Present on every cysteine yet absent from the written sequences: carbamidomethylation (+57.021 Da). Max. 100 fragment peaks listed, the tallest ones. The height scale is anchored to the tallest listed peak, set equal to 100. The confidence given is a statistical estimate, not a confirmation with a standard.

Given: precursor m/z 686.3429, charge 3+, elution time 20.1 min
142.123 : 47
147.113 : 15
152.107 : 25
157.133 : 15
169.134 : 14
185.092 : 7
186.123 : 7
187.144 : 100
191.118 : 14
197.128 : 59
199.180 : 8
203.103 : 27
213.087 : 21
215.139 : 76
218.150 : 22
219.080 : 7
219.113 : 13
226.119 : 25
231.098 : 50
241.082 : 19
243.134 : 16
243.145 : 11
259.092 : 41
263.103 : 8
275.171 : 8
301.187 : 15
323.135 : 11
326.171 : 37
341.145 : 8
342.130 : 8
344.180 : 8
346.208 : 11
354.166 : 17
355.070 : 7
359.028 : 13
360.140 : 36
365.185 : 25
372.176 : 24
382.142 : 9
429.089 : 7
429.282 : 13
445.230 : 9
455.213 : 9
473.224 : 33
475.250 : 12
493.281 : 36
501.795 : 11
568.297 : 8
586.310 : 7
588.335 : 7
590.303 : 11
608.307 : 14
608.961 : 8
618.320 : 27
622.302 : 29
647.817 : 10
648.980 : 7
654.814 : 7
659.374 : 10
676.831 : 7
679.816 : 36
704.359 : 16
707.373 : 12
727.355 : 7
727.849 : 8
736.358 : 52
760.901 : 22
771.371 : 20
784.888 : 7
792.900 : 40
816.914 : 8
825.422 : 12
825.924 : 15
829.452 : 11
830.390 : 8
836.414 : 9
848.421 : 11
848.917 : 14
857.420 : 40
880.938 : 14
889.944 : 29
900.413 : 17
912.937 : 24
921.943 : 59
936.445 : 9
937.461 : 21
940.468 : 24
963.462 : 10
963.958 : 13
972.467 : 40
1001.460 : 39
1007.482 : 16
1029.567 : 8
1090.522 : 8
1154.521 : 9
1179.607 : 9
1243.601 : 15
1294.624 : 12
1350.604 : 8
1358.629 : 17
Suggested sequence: LTEELLDNKTEYDKM(ox)AK
Certainty: secure
Modified residues: oxidation on M15; Calculated monoisotopic mass: 2056.0034 Da; Share of listed intensity explained: 76%; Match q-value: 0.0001; Organism: Acetivibrio thermocellus; Observed mass: 2056.007 Da
Peak labels: 147.113 -> y1+, 187.144 -> a2+, 197.128 -> b2-H2O+, 203.103 -> int. TE-CO, 213.087 -> int. TE-H2O, 215.139 -> b2+, 218.150 -> y2+, 219.080 -> int. M(ox)A, 231.098 -> int. TE, 241.082 -> int. EE-H2O, 243.134 -> int. EL, 243.145 -> int. NK, 259.092 -> int. EE, 301.187 -> y3-CH4SO+, 326.171 -> b3-H2O+, 342.130 -> int. TEE-H2O, 344.180 -> b3+, 354.166 -> int. EEL-H2O, 360.140 -> int. TEE, 365.185 -> y3+, 372.176 -> int. EEL, 429.282 -> y4-CH4SO+, 445.230 -> a4+, 455.213 -> b4-H2O+, 473.224 -> b4+, 493.281 -> y4+, 568.297 -> b5-H2O+, 586.310 -> b5+, 590.303 -> y10-CH4SO++, 608.307 -> y5+, 622.302 -> y10++, 647.817 -> y11-CH4SO++, 679.816 -> y11++, 704.359 -> y12-CH4SO++, 707.373 -> y6-CH4SO+, 727.355 -> y12-H2O++, 727.849 -> y12-NH3++, 736.358 -> y12++, 760.901 -> y13-CH4SO++, 771.371 -> y6+, 792.900 -> y13++, 825.422 -> y14-CH4SO++, 825.924 -> y14-CH4SO++ 13C, 836.414 -> y7-CH4SO+, 848.421 -> y14-H2O++, 848.917 -> y14-H2O++ 13C, 857.420 -> y14++, 889.944 -> y15-CH4SO++, 900.413 -> y7+, 912.937 -> y15-H2O++, 921.943 -> y15++, 937.461 -> y8-CH4SO+, 940.468 -> y16-CH4SO++, 963.462 -> y16-H2O++, 963.958 -> y16-NH3++, 972.467 -> y16++, 1001.460 -> y8+, 1179.607 -> y10-CH4SO+, 1243.601 -> y10+, 1294.624 -> y11-CH4SO+, 1358.629 -> y11+

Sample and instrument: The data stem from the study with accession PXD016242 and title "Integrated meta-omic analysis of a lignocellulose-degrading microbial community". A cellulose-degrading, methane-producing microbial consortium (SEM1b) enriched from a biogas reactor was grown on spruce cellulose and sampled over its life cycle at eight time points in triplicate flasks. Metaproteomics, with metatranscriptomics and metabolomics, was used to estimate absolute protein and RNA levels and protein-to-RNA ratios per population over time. The sample: organism: SEM1b microbial consortium (Ruminiclostridium thermocellum, Coprothermobacter proteolyticus, Methanothermobacter thermautotrophicus and others); material: cells from culture; medium: spruce cellulose medium; time: 23 h. Digestion of the proteins employed trypsin. The mass spectrometer used was Q Exactive, with HCD as the fragmentation method.